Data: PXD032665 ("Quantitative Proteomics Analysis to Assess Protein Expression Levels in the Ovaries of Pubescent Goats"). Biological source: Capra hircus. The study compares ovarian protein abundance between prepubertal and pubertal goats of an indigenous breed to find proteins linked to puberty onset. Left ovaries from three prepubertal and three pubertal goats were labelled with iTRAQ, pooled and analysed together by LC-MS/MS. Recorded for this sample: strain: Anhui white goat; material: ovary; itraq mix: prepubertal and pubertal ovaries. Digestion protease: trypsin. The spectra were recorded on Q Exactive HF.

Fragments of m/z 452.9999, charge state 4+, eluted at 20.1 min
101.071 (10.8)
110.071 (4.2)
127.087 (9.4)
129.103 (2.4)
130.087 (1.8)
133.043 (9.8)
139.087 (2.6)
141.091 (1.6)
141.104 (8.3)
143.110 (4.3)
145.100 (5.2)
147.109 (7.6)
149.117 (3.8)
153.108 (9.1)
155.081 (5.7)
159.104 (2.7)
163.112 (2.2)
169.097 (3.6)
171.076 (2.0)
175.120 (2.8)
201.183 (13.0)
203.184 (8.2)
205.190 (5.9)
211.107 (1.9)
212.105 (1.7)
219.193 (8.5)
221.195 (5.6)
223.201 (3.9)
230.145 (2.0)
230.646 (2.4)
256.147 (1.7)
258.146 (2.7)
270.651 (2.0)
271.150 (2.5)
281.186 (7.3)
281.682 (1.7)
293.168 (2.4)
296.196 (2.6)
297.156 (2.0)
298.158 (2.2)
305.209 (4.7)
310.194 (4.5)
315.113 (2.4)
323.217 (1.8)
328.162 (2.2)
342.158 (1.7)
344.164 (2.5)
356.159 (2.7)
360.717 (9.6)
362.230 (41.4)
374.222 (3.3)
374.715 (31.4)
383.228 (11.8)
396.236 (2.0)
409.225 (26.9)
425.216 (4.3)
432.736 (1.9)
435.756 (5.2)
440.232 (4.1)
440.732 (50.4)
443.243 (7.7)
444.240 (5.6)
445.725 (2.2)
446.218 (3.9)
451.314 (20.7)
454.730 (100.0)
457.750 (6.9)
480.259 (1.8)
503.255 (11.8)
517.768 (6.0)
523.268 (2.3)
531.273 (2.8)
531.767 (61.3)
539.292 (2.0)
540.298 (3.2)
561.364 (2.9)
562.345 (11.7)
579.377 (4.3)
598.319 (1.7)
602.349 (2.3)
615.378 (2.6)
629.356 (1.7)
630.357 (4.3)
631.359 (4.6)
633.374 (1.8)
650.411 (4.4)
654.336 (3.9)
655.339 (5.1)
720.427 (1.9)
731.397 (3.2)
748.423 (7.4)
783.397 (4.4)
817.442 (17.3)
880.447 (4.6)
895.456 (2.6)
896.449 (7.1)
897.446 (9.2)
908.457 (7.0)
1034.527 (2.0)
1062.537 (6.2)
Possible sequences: {"(itraq8)-RSAEC(cam)PGPAQK(itraq8)": 0.99}
Modified residues: an iTRAQ 8-plex tag on the N-terminus, carbamidomethylation on C5 and an iTRAQ 8-plex tag on K11; Monoisotopic mass: 1807.9824 Da; Precursor mass error: -6.6 ppm; Explained intensity: 40%; Neutral mass: 1807.970 Da; Order not shown by the fragments: R1-A3
Peak annotations: 101.071 [Imm-Q], 133.043 [Imm-C(cam)], 297.156 [PAQ internal], 310.194 [b3++], 315.113 [C(cam)PG internal], 374.715 [b4++], 445.725 [b5-H2O++], 446.218 [b5-NH3++], 451.314 [y1], 454.730 [b5++], 503.255 [b6++], 531.767 [b7++], 561.364 [y2-H2O], 562.345 [y2-NH3], 579.377 [y2], 602.349 [b3-NH3], 650.411 [y3], 720.427 [a4], 731.397 [b4-NH3], 748.423 [b4], 908.457 [b5]